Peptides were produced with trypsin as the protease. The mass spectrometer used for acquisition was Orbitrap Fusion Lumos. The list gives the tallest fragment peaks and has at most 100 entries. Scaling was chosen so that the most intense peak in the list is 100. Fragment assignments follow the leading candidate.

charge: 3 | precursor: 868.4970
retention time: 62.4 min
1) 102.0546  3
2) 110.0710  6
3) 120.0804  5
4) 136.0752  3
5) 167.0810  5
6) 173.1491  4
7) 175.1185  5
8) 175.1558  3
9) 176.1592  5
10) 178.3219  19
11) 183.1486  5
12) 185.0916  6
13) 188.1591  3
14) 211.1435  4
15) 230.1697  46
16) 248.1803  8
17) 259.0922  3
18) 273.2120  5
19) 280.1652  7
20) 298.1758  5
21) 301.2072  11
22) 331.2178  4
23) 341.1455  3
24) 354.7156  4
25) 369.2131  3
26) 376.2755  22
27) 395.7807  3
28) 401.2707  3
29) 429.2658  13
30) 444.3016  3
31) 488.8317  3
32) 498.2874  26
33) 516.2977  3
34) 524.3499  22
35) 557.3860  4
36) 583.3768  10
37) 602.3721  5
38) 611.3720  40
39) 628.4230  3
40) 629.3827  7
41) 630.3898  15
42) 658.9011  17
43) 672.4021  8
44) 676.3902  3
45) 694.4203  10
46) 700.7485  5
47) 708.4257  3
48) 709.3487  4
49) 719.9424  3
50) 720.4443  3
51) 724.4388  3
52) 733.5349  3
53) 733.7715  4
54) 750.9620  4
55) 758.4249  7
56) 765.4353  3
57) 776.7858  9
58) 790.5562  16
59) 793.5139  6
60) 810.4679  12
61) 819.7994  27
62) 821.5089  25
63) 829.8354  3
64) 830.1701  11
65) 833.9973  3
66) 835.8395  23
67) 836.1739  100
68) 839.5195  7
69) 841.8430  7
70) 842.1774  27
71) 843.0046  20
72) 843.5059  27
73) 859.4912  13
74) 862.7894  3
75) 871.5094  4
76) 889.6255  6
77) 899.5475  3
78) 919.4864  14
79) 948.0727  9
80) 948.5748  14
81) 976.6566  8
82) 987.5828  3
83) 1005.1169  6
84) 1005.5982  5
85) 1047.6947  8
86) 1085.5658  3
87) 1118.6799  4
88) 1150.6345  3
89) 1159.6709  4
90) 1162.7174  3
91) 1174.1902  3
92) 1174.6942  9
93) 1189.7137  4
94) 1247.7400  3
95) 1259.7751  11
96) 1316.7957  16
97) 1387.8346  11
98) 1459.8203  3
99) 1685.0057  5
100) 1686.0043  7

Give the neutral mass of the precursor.
2602.469 Da, i.e. (m/z − 1.00728) × 3.

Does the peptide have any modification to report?
Yes (a TMT 6/10/11-plex tag on the N-terminus, phosphorylation on S3, a TMT 6/10/11-plex tag on K18 and a TMT 6/10/11-plex tag on K19).

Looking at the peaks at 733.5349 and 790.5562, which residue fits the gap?
The observed gap, 57.0213, agrees with the residue mass of glycine (G), 57.0215.

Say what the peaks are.
  167.0810 int(PS-H2O)
  183.1486 int(LP-CO)
  185.0916 int(PS)
  211.1435 int(LP)
  230.1697 whole tag
  273.2120 a1
  280.1652 int(LPS-H2O)
  298.1758 int(LPS)
  301.2072 b1
  341.1455 int(AGPD)
  369.2131 int(PSLA)
  376.2755 y1
  395.7807 y3++
  401.2707 a2
  429.2658 b2
  488.8317 y5++
  498.2874 b3-H3PO4
  524.3499 y6++
  611.3720 b4-H3PO4
  630.3898 y8++
  658.9011 y9++
  694.4203 y10++
  708.4257 b5-H3PO4
  709.3487 b4
  733.5349 y2
  750.9620 y11++
  790.5562 y3
  821.5089 b6-H3PO4
  833.9973 y13-H2O++
  835.8395 parent-H3PO4+++
  843.0046 y13++
  843.5059 y13++ iso1
  889.6255 y4
  899.5475 y14++
  919.4864 b6
  948.0727 y15++
  948.5748 y15++ iso1
  976.6566 y5
  1005.5982 b8-H3PO4
  1047.6947 y6
  1085.5658 b8-H2O
  1118.6799 b9-H3PO4
  1162.7174 y7
  1189.7137 b10-H3PO4
  1259.7751 y8
  1316.7957 y9
  1387.8346 y10
  1685.0057 y13
  1686.0043 y13 iso1

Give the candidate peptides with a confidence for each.
[TMT6plex]-AQS[Phospho]LPLPSLAGPDASVGK[TMT6plex]K[TMT6plex], 99%

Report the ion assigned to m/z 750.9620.
Peak at m/z 750.9620, assigned y11++: the last 11 residues (LAGPDASVGKK), charge 2+.

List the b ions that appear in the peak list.
b1, b2, b4 and b6.